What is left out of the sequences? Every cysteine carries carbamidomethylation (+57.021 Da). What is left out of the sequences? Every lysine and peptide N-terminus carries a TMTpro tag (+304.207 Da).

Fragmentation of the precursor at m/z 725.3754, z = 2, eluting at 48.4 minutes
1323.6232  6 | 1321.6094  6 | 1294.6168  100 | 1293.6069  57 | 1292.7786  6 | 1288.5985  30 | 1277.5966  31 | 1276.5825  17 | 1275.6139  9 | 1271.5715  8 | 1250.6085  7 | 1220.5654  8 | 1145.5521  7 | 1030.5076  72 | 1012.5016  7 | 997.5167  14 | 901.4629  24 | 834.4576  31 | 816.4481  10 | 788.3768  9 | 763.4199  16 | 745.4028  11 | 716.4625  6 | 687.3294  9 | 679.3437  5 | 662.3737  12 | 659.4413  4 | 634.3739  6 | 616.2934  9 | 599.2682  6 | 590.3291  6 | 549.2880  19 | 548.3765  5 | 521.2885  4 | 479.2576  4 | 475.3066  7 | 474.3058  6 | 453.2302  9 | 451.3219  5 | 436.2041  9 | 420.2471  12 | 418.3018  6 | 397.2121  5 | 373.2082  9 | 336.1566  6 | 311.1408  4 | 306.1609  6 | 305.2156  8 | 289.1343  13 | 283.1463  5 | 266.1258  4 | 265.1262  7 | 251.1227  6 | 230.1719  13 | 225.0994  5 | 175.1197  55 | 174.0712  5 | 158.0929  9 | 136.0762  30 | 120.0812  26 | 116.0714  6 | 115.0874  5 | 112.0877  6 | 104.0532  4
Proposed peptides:
1. DEITAYFMR | 0.99
Monoisotopic mass: 1448.7294 Da | Explained intensity: 53% | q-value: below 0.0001 | Taxon: Mus musculus | Observed mass: 1448.736 Da
Ions assigned: 104.0532 = imm. M; 112.0877 = imm. R-NH3; 120.0812 = imm. F; 136.0762 = imm. Y; 158.0929 = y1-NH3+; 175.1197 = y1+; 283.1463 = internal-YF-CO; 289.1343 = y2-NH3+; 305.2156 = intact tag; 306.1609 = y2+; 311.1408 = internal-YF; 336.1566 = internal-TAY; 420.2471 = b1+; 436.2041 = y3-NH3+; 453.2302 = y3+; 521.2885 = a2+; 549.2880 = b2+; 599.2682 = y4-NH3+; 616.2934 = y4+; 634.3739 = a3+; 662.3737 = b3+; 687.3294 = y5+; 745.4028 = b4-H2O+; 763.4199 = b4+; 788.3768 = y6+; 816.4481 = b5-H2O+; 834.4576 = b5+; 901.4629 = y7+; 997.5167 = b6+; 1012.5016 = y8-H2O+; 1030.5076 = y8+

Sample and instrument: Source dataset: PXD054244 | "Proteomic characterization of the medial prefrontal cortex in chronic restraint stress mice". The sample derives from Mus musculus. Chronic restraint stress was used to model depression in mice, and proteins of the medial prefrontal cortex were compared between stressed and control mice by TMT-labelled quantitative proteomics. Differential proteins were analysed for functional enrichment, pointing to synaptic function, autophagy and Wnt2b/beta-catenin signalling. Experimental condition: material: medial prefrontal cortex. Digested with trypsin. Instrument used: Orbitrap Fusion Lumos.